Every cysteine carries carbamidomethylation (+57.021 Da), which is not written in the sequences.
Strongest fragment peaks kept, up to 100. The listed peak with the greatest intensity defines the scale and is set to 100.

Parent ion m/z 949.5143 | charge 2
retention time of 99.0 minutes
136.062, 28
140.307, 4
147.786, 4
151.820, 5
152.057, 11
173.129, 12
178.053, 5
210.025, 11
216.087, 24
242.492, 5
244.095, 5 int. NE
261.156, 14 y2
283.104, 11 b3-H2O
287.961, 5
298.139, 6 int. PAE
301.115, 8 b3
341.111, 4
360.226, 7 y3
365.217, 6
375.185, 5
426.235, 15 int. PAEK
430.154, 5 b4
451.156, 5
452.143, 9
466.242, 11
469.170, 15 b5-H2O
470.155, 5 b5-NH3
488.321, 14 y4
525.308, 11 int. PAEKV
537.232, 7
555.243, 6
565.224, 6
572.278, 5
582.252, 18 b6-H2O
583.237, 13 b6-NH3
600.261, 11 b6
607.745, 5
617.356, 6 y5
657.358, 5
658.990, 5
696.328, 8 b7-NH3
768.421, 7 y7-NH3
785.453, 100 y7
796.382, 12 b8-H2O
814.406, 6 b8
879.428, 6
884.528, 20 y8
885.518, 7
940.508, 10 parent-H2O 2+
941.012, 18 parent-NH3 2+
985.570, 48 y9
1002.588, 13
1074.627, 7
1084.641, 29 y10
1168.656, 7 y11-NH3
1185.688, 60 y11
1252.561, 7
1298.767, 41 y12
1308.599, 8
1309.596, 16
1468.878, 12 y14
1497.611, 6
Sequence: EGNEGLLTVTVPAEKVNK (99%)
Elemental formula: C82H140N22O29; Calculated mass: 1897.0157 Da; Error: -0.8 ppm; Matched intensity: 67%; Backbone bonds with an ion: 12 of 17; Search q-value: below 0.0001; Protein: Trigger factor (tig, P66934); Location: 9-26; Organism: Staphylococcus aureus; Observed mass: 1897.014 Da; Residues whose order the peaks leave open: E1-N3, G5-L6, P12-A13, N17-K18

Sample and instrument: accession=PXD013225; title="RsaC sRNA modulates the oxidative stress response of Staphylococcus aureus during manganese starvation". Material from Staphylococcus aureus was analysed. Recorded for this sample: material: cytoplasmic proteins; method: label-free nanoLC-MS/MS. Proteins were digested with trypsin.